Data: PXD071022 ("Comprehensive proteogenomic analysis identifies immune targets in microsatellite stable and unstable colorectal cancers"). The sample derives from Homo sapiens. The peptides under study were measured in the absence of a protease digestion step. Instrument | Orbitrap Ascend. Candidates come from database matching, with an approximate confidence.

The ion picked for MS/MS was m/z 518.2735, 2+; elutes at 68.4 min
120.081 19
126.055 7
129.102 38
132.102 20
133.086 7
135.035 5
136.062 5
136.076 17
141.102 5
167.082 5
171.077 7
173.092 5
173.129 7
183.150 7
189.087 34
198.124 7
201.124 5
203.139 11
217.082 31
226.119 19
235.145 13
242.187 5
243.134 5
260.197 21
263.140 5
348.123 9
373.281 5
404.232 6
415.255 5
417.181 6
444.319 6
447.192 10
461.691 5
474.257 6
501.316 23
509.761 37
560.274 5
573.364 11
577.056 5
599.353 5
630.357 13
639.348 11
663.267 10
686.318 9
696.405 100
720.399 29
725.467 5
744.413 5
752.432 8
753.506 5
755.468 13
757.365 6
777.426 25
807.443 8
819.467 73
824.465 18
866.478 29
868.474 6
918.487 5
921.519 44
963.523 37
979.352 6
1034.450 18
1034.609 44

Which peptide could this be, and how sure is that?
SEVM[Oxidation]EALKL
ID confidence: confident

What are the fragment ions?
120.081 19 ?
126.055 7 ?
129.102 38 ?
132.102 20 y1
133.086 7 ?
135.035 5 ?
136.062 5 ?
136.076 17 ?
141.102 5 ?
167.082 5 ?
171.077 7 ?
173.092 5 ?
173.129 7 ?
183.150 7 ?
189.087 34 a2
198.124 7 ?
201.124 5 ?
203.139 11 ?
217.082 31 b2
226.119 19 ?
235.145 13 ?
242.187 5 y2-H2O
243.134 5 ?
260.197 21 y2
263.140 5 ?
348.123 9 internal M[Oxidation]EA
373.281 5 y3
404.232 6 ?
415.255 5 ?
417.181 6 ?
444.319 6 y4
447.192 10 internal VM[Oxidation]EA
461.691 5 ?
474.257 6 ?
501.316 23 ?
509.761 37 precursor-NH3 2+
560.274 5 ?
573.364 11 y5
577.056 5 ?
599.353 5 ?
630.357 13 ?
639.348 11 ?
663.267 10 b6
686.318 9 ?
696.405 100 ?
720.399 29 y6
725.467 5 ?
744.413 5 ?
752.432 8 ?
753.506 5 ?
755.468 13 y7-CH4SO
757.365 6 ?
777.426 25 ?
807.443 8 ?
819.467 73 y7
824.465 18 ?
866.478 29 ?
868.474 6 ?
918.487 5 ?
921.519 44 ?
963.523 37 ?
979.352 6 ?
1034.450 18 ?
1034.609 44 ?

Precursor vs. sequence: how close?
Theory gives m/z 518.2732; the error is then +0.6 ppm.